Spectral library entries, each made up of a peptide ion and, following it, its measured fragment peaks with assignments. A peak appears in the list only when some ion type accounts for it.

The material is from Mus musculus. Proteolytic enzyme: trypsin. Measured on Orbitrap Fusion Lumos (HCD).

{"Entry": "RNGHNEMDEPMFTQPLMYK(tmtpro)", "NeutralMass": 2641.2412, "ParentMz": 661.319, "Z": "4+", "x": [101.071,104.053,120.081,136.076,183.149,201.106,211.144,229.101,230.114,305.214,342.130,354.662,451.320,465.232,477.696,478.284,533.213,542.218,581.739,590.744,614.384,656.265,708.318,729.798,745.424,771.317,780.326,839.356,844.350,858.508,954.385,955.560,1083.427,1311.523], "abundance": [113,94,488,178,404,98,307,145,115,78,88,203,774,122,609,95,71,611,82,999,937,529,128,160,680,164,81,110,80,134,267,239,481,115], "assignment": ["imm Q","imm M","imm F","imm Y","int PL-28","int PM-28","int PL","int PM","int TQ","cleaved tag","int DEP","b6^2","y1","b4","b8^2","y5^2","b9-18^2","b9^2","b10-18^2","b10^2","y2","b11^2","b6","b12^2","y3","b13-18^2","b13^2","b7","b14^2","y4","b8","y5","b9","b11"]}
Conf.: very strong, 99%

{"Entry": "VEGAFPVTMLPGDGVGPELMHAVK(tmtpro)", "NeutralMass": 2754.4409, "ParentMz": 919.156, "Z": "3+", "x": [120.081,169.133,197.129,201.123,229.118,233.095,258.109,280.166,286.140,298.176,327.130,329.182,357.176,405.177,429.217,451.320,542.301,550.388,621.426,643.367,721.411,758.485,855.963,889.525,1002.612,1228.706,1285.726,1710.917,1711.922], "abundance": [323,390,352,169,231,163,292,314,515,725,215,164,298,153,510,637,164,461,533,299,271,523,999,292,142,135,340,210,250], "assignment": ["imm F","int PV-28","int PV","a2","b2","int TM","int EGA","int PVT-18","b3","int PVT","int PGDG","a4","b4","int EGAF","int PVTM","y1","int PVTML","y2","y3","y9^2","y11^2","y4","y14^2","y5","y6","y8","y9","y14","y14 iso1"]}
Conf.: very strong, 99%

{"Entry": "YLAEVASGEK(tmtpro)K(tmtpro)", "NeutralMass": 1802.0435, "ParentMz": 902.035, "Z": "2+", "x": [136.076,249.160,277.155,305.215,348.193,451.321,477.235,578.864,614.382,663.917,706.405,763.956,883.619,1069.686,1156.719,1227.756,1326.827], "abundance": [363,999,807,488,614,833,444,519,311,577,249,638,423,669,666,877,356], "assignment": ["imm Y","a2","b2","cleaved tag","b3","y1","b4","y5^2","y6^2","y7^2","int SGEK(tmtpro)","y9^2","y2","y4","y5","y6","y7"]}
Conf.: very strong, 99%